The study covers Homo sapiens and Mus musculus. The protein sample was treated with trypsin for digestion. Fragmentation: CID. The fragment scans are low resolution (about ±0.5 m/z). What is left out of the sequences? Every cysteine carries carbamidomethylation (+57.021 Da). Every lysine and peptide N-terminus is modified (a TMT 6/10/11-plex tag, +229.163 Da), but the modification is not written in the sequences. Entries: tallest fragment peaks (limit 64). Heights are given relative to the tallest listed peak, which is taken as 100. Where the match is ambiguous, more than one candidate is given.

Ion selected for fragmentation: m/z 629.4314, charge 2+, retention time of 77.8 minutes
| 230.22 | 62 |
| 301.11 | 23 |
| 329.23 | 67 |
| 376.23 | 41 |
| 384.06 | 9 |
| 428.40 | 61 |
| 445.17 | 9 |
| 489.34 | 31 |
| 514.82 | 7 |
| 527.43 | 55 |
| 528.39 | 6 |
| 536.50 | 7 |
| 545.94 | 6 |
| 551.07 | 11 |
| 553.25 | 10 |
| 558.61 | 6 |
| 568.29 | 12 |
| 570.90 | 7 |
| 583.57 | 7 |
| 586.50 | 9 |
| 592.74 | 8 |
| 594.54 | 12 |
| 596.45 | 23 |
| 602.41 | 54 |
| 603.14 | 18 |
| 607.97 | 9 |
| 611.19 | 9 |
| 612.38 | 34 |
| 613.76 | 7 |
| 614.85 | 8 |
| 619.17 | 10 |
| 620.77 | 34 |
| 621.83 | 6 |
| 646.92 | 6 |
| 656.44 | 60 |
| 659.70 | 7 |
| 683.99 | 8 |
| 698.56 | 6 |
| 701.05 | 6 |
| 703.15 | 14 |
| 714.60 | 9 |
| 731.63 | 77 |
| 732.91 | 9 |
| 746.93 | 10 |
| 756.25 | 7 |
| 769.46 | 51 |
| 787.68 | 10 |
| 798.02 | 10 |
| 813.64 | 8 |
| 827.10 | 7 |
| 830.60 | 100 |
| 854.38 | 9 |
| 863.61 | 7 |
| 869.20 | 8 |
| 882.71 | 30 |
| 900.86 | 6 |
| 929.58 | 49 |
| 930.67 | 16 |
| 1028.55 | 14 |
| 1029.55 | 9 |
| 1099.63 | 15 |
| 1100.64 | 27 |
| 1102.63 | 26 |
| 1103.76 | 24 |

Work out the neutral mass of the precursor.
Evaluating 2 × (m/z − 1.00728) gives 1256.848 Da.

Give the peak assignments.
y(1)+ +K = 376.23 | y(2)+ +L = 489.34 | y(3)+ +L = 602.41 | y(4)+ +E = 731.63 | y(5)+ +V = 830.60 | y(6)+ +V = 929.58 | b(1)+ +V = 329.23 | b(2)+ +V = 428.40 | b(3)+ +V = 527.43 | b(4)+ +E = 656.44 | b(5)+ +L = 769.46 | b(6)+ +L = 882.71 | a(1)+ = 301.11 | precursor-H2O++ = 620.77 | b(3)+ isotope = 528.39 | y(6)+ isotope = 930.67

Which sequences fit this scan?
VVVELLK
Estimated probability: 0.90
Other possibilities: VVVEIIK - 0.10